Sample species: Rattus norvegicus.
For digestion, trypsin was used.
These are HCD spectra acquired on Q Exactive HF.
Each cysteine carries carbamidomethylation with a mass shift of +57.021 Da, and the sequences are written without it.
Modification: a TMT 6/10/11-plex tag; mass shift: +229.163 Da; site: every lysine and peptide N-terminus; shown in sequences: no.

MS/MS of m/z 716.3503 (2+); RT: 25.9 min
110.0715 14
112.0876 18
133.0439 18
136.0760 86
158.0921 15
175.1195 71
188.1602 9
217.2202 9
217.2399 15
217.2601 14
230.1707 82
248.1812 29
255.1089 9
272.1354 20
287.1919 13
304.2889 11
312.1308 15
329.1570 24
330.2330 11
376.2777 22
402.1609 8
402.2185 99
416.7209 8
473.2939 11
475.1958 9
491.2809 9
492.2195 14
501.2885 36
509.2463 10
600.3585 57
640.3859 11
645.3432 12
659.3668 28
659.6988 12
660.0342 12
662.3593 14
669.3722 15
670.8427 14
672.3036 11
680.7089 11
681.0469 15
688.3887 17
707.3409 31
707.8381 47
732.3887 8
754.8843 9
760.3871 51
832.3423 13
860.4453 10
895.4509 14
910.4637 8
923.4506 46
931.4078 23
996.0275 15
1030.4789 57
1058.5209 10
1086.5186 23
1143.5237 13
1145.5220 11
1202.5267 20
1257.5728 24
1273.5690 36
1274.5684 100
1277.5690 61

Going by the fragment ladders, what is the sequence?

Precursor m/z = 716.3503, charge = 2+, neutral mass = 1430.686 Da.

Stepping through the y ions from the C-terminus, beginning from water plus a proton (19.018):
y1 175.1195: +156.1017 = R
y(n) 509.2463: +334.1268 = a gap (residues unknown)
y(n) 672.3036: +163.0573 = Y
y(n) 832.3423: +160.0387 = C(+57.02)
y(n) 931.4078: +99.0655 = V
y(n) 1030.4789: +99.0711 = V
Gap from the last y ion to MH+: 401.21 = a gap (could be D + G, after taking off the terminal +229.16, in either order)

The b series goes from the N-terminus, and its starting value is a proton (1.007):
b1 287.1919: +286.1846 = G with the terminal +229.16
b2 402.2185: +115.0266 = D
b3 501.2885: +99.0700 = V
b4 600.3585: +99.0700 = V
b5 760.3871: +160.0286 = C(+57.02)
b6 923.4506: +163.0635 = Y
b7 1086.5186: +163.0680 = Y
b8 1143.5237: +57.0051 = G
b9 1257.5728: +114.0491 = N
Delta (MH+ - H2O - last b): 156.11 = R

Sequence matched: GDVVCYYGNR (theoretical mass 1430.682 Da).

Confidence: 0.99
Matched peaks: 112.0876 immonium R-NH3 | 133.0439 immonium C(cam) | 136.0760 immonium Y | 158.0921 y1-NH3 | 175.1195 y1 | 230.1707 cleaved tag | 272.1354 y2-NH3 | 287.1919 b1 | 329.1570 y3-NH3 | 402.2185 b2 | 473.2939 a3 | 492.2195 y4-NH3 | 501.2885 b3 | 509.2463 y4 | 600.3585 b4 | 672.3036 y5 | 707.3409 precursor-H2O^2 | 707.8381 precursor-NH3^2 | 732.3887 a5 | 760.3871 b5 | 832.3423 y6 | 895.4509 a6 | 923.4506 b6 | 931.4078 y7 | 1030.4789 y8 | 1058.5209 a7 | 1086.5186 b7 | 1143.5237 b8 | 1257.5728 b9